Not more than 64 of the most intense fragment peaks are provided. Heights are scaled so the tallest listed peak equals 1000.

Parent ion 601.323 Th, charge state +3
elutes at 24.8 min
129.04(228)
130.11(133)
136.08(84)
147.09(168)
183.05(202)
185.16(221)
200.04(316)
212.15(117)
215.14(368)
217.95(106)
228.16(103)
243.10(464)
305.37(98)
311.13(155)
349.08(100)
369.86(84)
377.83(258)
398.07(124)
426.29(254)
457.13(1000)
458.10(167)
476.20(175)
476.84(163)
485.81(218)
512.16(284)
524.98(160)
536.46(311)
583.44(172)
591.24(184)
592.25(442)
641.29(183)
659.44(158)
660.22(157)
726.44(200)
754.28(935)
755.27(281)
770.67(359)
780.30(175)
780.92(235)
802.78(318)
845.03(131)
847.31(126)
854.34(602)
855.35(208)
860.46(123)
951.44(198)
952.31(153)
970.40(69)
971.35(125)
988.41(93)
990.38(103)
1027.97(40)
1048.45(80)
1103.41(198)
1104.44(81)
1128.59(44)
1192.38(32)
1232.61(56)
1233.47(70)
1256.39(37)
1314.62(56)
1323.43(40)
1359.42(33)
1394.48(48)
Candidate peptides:
1. IELQRNPPPNADPNVK | 0.99
Elemental formula: C78H128N24O25; Intensity explained: 48%; Bond coverage: 7 of 15; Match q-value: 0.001
Fragment matches:
mz,ion
147.09,y(1)
457.13,y(4)
854.34,y(8)
951.44,y(9)
476.20,y(9)++
1048.45,y(10)
524.98,y(10)++
780.30,y(14)++
845.03,y(15)++
243.10,b(2)
754.28,b(6)
377.83,b(6)++
426.29,b(7)++
129.04,y(1)-H2O
228.16,y(2)-H2O
215.14,a(2)
458.10,y(4) iso1
755.27,b(6) iso1
855.35,y(8) iso1
952.31,y(9) iso1

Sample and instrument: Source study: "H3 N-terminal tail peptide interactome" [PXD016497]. This sample is of Xenopus laevis origin. Conditions of this sample: material: egg extract; extract: biotinylated H3.3 N-terminal tail peptide pull-down, streptavidin beads. Proteins were digested with trypsin. Instrument = Orbitrap Fusion; fragmentation = HCD. MS2 resolution: low (0.5 m/z tolerance).